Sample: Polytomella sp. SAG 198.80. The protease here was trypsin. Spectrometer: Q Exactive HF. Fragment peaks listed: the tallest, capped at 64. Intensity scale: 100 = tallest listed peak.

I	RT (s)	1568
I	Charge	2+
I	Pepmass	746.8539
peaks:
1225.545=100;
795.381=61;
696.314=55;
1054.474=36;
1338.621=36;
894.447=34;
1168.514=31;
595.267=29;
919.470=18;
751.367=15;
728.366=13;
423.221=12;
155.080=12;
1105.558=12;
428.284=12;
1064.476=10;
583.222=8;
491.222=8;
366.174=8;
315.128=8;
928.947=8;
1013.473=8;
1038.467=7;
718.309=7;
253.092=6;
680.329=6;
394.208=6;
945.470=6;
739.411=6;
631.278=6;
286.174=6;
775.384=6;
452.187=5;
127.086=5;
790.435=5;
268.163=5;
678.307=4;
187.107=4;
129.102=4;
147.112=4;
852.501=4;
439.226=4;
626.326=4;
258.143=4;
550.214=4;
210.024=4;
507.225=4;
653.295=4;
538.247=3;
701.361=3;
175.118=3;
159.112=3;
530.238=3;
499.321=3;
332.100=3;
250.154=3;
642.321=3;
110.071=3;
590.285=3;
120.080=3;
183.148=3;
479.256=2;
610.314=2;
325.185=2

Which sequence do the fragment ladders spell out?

The precursor sits at m/z 746.8539 with charge 2+, so the neutral mass is 1491.693 Da.

y series (read from the C-terminus; start 19.018, water plus a proton):
y1 147.112: +128.094 = K
y3 423.221: +276.109 = a gap, perhaps E + F
y4 538.247: +115.026 = D
y5 595.267: +57.020 = G
y6 696.314: +101.047 = T
y7 795.381: +99.067 = V
y8 894.447: +99.066 = V
y9 1054.474: +160.027 = C(+57.02)
y10 1168.514: +114.040 = N
y11 1225.545: +57.031 = G
y12 1338.621: +113.076 = L/I
The last y ion falls 154.08 short of MH+, which corresponds to a gap, perhaps G + P

b-ion series, N-terminus onward, starting at 1.007 (a proton):
b2 155.080: +154.073 = a gap, perhaps G + P
b3 268.163: +113.083 = L/I
b4 325.185: +57.022 = G
b5 439.226: +114.041 = N

What the steps support is [154.073]LGNC(+57.02)VVTGD[276.109]K; they leave the rest open. L is written for L/I.

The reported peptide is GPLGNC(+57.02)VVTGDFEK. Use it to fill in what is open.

154.073 Da is GP, whose residues add up to 154.074.
276.109 Da is FE, whose residues add up to 276.111.
The peptide's calculated mass is 1491.703 Da.

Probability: 99%
Annotation:
  147.112 y1
  423.221 y3
  538.247 y4
  595.267 y5
  696.314 y6
  795.381 y7
  894.447 y8
  1054.474 y9
  1168.514 y10
  1225.545 y11
  1338.621 y12
  155.080 b2
  268.163 b3
  325.185 b4
  439.226 b5
  129.102 y1-H2O
  258.143 y2-H2O
  678.307 y6-H2O
  250.154 b3-H2O
  127.086 a2
  332.100 GNC(+57.02) internal
  120.080 imm F